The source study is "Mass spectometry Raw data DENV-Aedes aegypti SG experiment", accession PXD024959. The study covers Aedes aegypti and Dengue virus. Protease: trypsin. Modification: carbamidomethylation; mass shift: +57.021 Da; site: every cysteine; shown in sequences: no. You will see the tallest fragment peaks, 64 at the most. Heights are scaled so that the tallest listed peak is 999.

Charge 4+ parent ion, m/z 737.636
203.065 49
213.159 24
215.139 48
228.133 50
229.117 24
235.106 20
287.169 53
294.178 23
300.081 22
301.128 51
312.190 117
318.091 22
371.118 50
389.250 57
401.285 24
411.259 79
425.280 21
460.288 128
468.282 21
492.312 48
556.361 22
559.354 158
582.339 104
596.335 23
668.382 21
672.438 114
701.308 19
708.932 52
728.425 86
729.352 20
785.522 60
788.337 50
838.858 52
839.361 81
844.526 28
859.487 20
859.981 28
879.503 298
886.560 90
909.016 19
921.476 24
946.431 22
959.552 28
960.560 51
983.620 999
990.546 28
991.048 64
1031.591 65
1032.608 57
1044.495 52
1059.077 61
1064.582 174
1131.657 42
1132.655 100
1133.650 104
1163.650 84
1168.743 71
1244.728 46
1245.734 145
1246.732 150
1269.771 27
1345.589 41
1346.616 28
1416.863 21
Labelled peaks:
y(3): 389.250
y(4): 460.288
y(5): 559.354
y(6): 672.438
y(7): 785.522
y(8): 886.560
y(9): 983.620
y(9)^2: 492.312
y(10)^2: 556.361
y(11): 1168.743
y(12): 1269.771
y(13): 1416.863
y(13)^2: 708.932
y(15)^2: 859.487
y(16)^2: 909.016
y(17)^2: 990.546
y(18)^2: 1059.077
b(4)-18: 371.118
int DS: 203.065
int LV: 213.159
int TI: 215.139
int DL: 229.117
int TGK: 287.169
int PTI-18: 294.178
int DSD-18: 300.081
int HY: 301.128
int PTI: 312.190
int DSD: 318.091
y(17)^2 isotope: 991.048
Shortlist:
1. ADSDLDTIHYVWDFTGKPTILVALTR [firm]
Formula: C135H207N33O41
Calculated mass: 2946.5127 Da
Share of listed intensity explained: 53%
Cleavages seen: 15 of 25
Order taken from the database: A1-I8, W12-D13, L24-R26